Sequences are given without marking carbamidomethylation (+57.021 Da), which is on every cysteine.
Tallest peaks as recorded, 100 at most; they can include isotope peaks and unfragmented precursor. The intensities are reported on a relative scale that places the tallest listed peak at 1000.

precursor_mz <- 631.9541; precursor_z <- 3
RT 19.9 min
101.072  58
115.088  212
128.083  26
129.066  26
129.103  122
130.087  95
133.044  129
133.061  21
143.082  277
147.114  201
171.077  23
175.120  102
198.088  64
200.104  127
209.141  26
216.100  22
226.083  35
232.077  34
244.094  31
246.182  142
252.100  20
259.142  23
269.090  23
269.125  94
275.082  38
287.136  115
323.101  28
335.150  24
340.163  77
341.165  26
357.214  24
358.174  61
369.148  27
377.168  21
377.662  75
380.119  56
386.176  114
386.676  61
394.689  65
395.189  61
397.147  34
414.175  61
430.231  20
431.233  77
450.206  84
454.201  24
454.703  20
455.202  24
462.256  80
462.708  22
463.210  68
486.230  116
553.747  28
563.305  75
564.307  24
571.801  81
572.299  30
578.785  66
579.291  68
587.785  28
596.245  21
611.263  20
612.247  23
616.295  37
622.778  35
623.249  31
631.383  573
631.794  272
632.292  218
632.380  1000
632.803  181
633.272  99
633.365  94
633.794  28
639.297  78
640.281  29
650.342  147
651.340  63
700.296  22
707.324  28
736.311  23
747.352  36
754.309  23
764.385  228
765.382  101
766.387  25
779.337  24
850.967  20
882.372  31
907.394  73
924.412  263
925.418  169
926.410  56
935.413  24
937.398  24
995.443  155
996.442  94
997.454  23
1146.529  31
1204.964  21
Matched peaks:
* 147.11 = y1
* 246.18 = y2
* 462.26 = y4
* 563.31 = y5
* 650.34 = y6
* 764.39 = y7
* 924.41 = y8
* 462.71 = y8++
* 995.44 = y9
* 143.08 = b2
* 200.10 = b3
* 287.14 = b4
* 358.17 = b5
* 486.23 = b6
* 129.10 = y1-H2O
* 130.09 = y1-NH3
* 357.21 = y3-H2O
* 747.35 = y7-NH3
* 907.39 = y8-NH3
* 454.20 = y8-NH3++
* 553.75 = y10-NH3++
* 269.13 = b4-H2O
* 340.16 = b5-H2O
* 639.30 = b8-H2O
* 640.28 = b8-NH3
* 754.31 = b9-NH3
* 882.37 = b10-NH3
* 115.09 = a2
* 259.14 = a4
* 129.07 = internal AG
* 198.09 = internal AGS-H2O
* 216.10 = internal AGS
* 232.08 = internal AC
* 275.08 = internal CN
* 414.18 = internal QGNN
* 101.07 = imm(Q)
* 133.04 = imm(C(cam))
* 341.17 = b5-H2O iso1
* 454.70 = y8-NH3++ iso1
* 564.31 = y5 iso1
* 651.34 = y6 iso1
* 765.38 = y7 iso1
* 766.39 = y7 iso2
* 925.42 = y8 iso1
* 996.44 = y9 iso1
* 997.45 = y9 iso2
Best match: AAGSAQGNNQACNSTSEVK (99%)
Precursor mass error: +6.4 ppm
Share of listed intensity explained: 48%
Cleavages seen: 13 of 18
Source protein: Cingulin-like protein 1 (CGNL1, Q0VF96)
Precursor neutral mass: 1892.840 Da
Order not shown by the fragments: G7-Q10, S16-E17

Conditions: Organism(s): Homo sapiens. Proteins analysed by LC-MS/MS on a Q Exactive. Experimental condition: method: Q Exactive, LC-MS/MS. Proteolysis was carried out with trypsin. Fragmentation | HCD.